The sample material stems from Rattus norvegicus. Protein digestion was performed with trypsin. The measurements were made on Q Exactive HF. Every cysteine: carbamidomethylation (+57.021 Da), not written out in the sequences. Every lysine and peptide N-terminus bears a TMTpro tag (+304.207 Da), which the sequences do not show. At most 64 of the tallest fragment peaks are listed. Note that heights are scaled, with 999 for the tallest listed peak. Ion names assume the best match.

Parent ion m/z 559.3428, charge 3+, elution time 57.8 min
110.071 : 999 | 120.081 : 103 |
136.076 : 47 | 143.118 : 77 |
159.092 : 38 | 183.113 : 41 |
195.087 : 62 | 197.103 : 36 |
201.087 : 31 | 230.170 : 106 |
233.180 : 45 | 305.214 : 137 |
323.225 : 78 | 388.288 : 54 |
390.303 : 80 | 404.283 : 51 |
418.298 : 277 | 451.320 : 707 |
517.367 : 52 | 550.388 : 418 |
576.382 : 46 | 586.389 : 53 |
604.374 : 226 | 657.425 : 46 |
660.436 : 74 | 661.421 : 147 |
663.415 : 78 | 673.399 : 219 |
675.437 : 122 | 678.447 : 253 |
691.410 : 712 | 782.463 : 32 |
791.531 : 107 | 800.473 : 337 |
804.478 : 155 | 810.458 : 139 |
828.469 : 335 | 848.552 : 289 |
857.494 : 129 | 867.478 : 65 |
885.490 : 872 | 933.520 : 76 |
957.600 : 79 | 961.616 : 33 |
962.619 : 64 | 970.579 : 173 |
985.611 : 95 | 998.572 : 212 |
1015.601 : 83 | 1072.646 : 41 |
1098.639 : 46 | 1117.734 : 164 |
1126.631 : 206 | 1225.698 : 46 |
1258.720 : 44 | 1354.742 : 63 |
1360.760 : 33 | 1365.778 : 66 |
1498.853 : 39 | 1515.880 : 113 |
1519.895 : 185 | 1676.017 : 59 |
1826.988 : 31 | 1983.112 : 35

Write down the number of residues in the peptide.
It has 9 residues.

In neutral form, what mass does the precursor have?
From (m/z − 1.00728) × 3 we get 1675.007 Da.

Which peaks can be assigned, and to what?
451.320: y1 +K, 550.388: y2 +V, 678.447: y3 +Q, 791.531: y4 +L, 848.552: y5 +G, 985.611: y6 +H, 1072.646: y7 +S, 1258.720: y8 +W, 418.298: b1 +I, 604.374: b2 +W, 691.410: b3 +S, 828.469: b4 +H, 885.490: b5 +G, 998.572: b6 +L, 1126.631: b7 +Q, 1225.698: b8 +V, 660.436: y3-H2O, 661.421: y3-NH3, 673.399: b3-H2O, 810.458: b4-H2O, 867.478: b5-H2O, 390.303: a1, 576.382: a2, 663.415: a3, 800.473: a4, 857.494: a5, 970.579: a6, 1098.639: a7, 1676.017: parent, 195.087: internal-HG, 110.071: imm(H), 159.092: imm(W), 305.214: whole tag

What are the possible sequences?
IWSHGLQVK (very strong)

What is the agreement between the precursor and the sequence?
The deviation from the calculated m/z of 559.3428 is -0.1 ppm.